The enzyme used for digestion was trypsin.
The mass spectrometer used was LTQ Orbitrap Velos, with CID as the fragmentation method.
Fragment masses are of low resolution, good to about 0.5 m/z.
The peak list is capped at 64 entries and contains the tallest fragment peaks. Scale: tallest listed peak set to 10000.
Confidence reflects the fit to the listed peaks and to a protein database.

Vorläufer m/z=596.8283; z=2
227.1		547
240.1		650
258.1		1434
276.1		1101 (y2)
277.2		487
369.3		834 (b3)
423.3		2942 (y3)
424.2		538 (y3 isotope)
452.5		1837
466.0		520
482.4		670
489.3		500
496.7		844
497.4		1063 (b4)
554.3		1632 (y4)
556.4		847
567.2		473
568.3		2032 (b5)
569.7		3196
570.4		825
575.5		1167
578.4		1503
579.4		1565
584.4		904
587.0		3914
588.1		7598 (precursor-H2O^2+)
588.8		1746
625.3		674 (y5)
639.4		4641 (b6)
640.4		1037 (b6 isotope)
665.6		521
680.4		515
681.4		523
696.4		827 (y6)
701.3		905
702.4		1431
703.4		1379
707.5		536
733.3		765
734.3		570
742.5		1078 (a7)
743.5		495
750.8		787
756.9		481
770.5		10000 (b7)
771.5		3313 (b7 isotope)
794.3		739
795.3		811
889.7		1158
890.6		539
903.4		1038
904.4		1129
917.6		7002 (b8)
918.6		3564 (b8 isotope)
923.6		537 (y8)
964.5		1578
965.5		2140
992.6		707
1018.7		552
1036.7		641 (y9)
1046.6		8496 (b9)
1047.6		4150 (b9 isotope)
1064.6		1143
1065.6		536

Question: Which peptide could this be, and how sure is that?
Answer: RIVQAAMFEK
Assignment confidence: confident, 99%

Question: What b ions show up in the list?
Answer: b3, b4, b5, b6, b7, b8 and b9.

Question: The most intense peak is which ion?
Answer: For m/z 770.5, the assignment is b7: the first 7 residues (RIVQAAM), charge 1+.

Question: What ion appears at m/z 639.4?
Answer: Ion b6 is the peak at m/z 639.4: the first 6 residues (RIVQAA), charge 1+.